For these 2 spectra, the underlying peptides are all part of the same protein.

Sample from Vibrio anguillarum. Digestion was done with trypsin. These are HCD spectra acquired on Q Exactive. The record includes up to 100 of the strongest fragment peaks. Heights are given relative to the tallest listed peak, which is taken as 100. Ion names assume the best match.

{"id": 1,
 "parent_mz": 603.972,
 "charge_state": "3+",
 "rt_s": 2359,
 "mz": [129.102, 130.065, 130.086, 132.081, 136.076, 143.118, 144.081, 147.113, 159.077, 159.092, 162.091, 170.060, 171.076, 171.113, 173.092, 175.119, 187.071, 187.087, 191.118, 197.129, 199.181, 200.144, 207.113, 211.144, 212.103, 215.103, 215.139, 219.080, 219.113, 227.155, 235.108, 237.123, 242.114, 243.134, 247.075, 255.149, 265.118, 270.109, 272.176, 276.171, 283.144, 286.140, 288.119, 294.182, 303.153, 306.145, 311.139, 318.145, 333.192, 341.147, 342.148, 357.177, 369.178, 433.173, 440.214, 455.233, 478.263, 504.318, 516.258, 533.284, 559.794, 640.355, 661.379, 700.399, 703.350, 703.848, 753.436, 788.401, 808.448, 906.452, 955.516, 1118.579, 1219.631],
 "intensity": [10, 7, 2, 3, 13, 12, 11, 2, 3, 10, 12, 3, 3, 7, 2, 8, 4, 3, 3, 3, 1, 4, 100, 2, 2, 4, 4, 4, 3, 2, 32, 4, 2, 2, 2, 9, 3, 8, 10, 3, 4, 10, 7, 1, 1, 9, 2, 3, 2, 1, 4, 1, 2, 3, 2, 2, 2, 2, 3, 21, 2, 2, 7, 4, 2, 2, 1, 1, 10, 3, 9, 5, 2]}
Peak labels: y1 at 175.12, y4 at 533.28, y5 at 661.38, y6 at 808.45, y7 at 955.52, y7^2+ at 478.26, y8 at 1118.58, y8^2+ at 559.79, y9 at 1219.63, y11^2+ at 703.35, y13^2+ at 788.40, b2 at 235.11, b3 at 306.15, y4-NH3 at 516.26, a2 at 207.11, internal AV-CO at 143.12, internal DA-CO at 159.08, internal AV at 171.11, internal AT at 173.09, internal DA at 187.07, internal FA-CO at 191.12, internal PN at 212.10, internal VD at 215.10, internal FA at 219.11, internal TY-CO at 237.12, internal TY at 265.12, internal DAT-H2O at 270.11, internal FK at 276.17, internal YF-CO at 283.14, internal AVD at 286.14, internal DAT at 288.12, internal YF at 311.14, internal AVDA at 357.18, imm(Y) at 136.08, y11^2+ M+1 at 703.85
Possible identities:
  SFAVDATYFFKPNFR, 99%

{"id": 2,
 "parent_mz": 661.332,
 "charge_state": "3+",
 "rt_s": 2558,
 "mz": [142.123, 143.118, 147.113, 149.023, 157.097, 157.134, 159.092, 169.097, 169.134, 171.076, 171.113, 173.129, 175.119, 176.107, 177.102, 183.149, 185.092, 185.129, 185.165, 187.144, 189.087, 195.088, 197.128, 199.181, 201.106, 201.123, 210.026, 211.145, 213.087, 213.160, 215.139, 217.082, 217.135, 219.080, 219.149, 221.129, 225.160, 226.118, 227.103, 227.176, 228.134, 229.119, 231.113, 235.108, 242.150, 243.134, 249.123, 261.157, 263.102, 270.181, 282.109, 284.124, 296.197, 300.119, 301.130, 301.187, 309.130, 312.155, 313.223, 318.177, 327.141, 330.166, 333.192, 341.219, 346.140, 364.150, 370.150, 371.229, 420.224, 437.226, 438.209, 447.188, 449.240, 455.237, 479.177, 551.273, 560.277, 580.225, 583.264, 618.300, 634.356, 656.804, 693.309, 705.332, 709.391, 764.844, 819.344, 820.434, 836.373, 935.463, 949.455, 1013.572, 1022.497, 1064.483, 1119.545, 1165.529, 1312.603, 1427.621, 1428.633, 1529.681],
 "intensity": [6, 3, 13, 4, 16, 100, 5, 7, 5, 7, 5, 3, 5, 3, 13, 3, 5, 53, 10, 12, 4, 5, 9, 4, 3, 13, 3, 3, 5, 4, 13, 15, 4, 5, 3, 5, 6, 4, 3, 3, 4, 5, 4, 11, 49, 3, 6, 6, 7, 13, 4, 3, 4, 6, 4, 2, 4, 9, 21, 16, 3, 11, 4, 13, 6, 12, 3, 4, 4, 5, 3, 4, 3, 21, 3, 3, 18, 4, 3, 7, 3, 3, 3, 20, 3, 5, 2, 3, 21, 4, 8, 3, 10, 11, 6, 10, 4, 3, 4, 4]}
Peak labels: y1 at 147.11, y2 at 261.16, y3 at 318.18, y4 at 455.24, y5 at 618.30, y6 at 705.33, y7 at 836.37, y8 at 949.46, y9 at 1064.48, y10 at 1165.53, y10^2+ at 583.26, y11 at 1312.60, y11^2+ at 656.80, y12 at 1427.62, y13^2+ at 764.84, b2 at 185.13, b3 at 242.15, b4 at 341.22, y4-H2O at 437.23, y4-NH3 at 438.21, y7-NH3 at 819.34, a2 at 157.13, a4 at 313.22, internal LG-CO at 143.12, internal GV at 157.10, internal LG at 171.11, internal VI-CO at 185.17, internal IT-CO at 187.14, internal TD-CO at 189.09, internal HG at 195.09, internal IT-H2O at 197.13, internal DI-CO at 201.12, internal VI at 213.16, internal IT at 215.14, internal TD at 217.08, internal MS at 219.08, internal FT-CO at 221.13, internal DI at 229.12, internal FT-H2O at 231.11, internal DF-CO at 235.11, internal FT at 249.12, internal DF at 263.10, internal LGV at 270.18, internal YH at 301.13, internal HGN at 309.13, internal ITD-H2O at 312.16, internal ITD at 330.17, internal TDF-H2O at 346.14, internal TDF at 364.15, internal GVIT at 371.23, internal DIMS at 447.19, internal DFTD at 479.18, y12 M+1 at 1428.63
Possible identities:
  ALGVITDFTDIMSYHGNK, 99%

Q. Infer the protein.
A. Porin OmpU (ompU, A0ABD4QS01).

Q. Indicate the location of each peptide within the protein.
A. ALGVITDFTDIMSYHGNK (117-134), SFAVDATYFFKPNFR (284-298).

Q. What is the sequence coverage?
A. Together they cover 33 out of 330 residues (10%).